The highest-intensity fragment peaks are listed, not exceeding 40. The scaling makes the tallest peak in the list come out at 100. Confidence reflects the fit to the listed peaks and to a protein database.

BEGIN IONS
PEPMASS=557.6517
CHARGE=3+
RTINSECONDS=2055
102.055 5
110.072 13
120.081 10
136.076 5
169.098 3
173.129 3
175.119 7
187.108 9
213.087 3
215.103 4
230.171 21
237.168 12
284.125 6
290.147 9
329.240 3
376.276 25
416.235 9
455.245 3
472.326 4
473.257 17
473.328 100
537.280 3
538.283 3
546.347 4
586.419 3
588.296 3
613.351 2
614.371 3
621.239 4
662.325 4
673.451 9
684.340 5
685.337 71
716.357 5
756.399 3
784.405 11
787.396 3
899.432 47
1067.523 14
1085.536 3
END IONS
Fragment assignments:
473.328 y2+
685.337 b5+
899.432 b7+
376.276 y1+
230.171 tag ion
473.257 b3+
1067.523 b9-H2O+
237.168 y2++
784.405 b6+
416.235 b2+
187.108 int(VS)
673.451 y4+
284.125 int(EGP)
102.055 E immonium
215.103 int(DV)
586.419 y3+
213.087 int(PD)
455.245 b3-H2O+
1085.536 b9+
169.098 int(VS-H2O)
Suggested sequence: (tmt)-GEGPDVDVSLPK(tmt) (prob. 99%)
Chemical formula: C68[13C]8H125N15[15N]2O24 | Calculated monoisotopic mass: 1669.9292 Da | Bond coverage: 9 of 11 | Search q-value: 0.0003 | Neutral mass: 1669.933 Da | Residues the ladder does not order: G1-E2, P4-D5

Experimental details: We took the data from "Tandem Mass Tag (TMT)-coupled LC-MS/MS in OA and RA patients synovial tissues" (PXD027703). Sample origin: Homo sapiens. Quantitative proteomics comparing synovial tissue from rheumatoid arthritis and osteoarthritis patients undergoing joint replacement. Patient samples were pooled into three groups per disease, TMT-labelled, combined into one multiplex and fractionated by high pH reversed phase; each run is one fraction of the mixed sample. Sample details: run type: fraction series; material: synovial tissue; mixed groups: rheumatoid arthritis pools and osteoarthritis pools; extract: high pH reversed-phase peptide fraction. Proteins were cut into peptides with trypsin. Spectra were acquired by HCD fragmentation; the instrument was Q Exactive.